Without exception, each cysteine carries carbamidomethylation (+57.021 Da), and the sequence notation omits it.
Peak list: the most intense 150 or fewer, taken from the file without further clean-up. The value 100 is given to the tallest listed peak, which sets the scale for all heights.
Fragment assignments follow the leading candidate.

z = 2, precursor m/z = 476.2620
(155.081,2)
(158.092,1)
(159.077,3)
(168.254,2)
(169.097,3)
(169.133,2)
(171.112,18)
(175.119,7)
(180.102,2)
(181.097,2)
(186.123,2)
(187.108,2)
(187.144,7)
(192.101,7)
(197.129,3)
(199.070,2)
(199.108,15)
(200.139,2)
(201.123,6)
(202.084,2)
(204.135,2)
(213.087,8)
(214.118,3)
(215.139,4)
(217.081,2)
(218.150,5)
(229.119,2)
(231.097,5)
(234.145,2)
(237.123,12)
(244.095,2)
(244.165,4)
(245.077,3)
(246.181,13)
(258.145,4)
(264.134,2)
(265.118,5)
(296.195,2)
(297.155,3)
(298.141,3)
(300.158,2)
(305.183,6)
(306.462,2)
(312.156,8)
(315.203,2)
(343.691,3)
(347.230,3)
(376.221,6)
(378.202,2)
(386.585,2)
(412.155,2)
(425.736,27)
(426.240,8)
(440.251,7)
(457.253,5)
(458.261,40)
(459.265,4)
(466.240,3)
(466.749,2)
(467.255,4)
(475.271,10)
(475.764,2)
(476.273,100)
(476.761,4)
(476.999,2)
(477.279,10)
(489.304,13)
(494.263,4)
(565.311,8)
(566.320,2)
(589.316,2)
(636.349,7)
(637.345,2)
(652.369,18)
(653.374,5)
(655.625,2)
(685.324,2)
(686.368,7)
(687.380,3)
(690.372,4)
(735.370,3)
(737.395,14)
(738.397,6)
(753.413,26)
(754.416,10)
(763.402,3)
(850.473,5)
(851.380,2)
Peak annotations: 218.150 y2 +AK, 305.183 y3 +S, 376.221 y4 +A, 489.304 y5 +L, 652.369 y6 +Y, 753.413 y7 +T, 850.473 y8 +P, 425.736 y8²⁺, 199.108 b2 +TP, 300.158 b3 +T, 200.139 y2-H2O, 201.123 y2-NH3, 180.102 y4-NH3²⁺, 181.097 b2-H2O, 171.112 a2, 467.255 precursor-H2O²⁺, 378.202 internal TYL, 426.240 y8²⁺ 13C, 653.374 y6 13C, 754.416 y7 13C
First choice: TPTYLASAK (near certain)
PTMs: none | Monoisotopic mass: 950.5073 Da | Precursor error: +2.3 ppm | Share of listed intensity explained: 31% | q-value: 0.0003 | Protein match: Glutamate synthase [NADPH] large chain (gltB, O67512) | Species: Aquifex aeolicus | Measured neutral mass: 950.509 Da | Order taken from the database: A8-K9

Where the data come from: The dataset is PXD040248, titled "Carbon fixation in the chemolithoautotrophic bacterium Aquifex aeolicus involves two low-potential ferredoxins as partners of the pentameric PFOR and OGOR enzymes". The sample is from Aquifex aeolicus. Protease: trypsin. The fragmentation method was HCD, and the measurements were made on Q Exactive.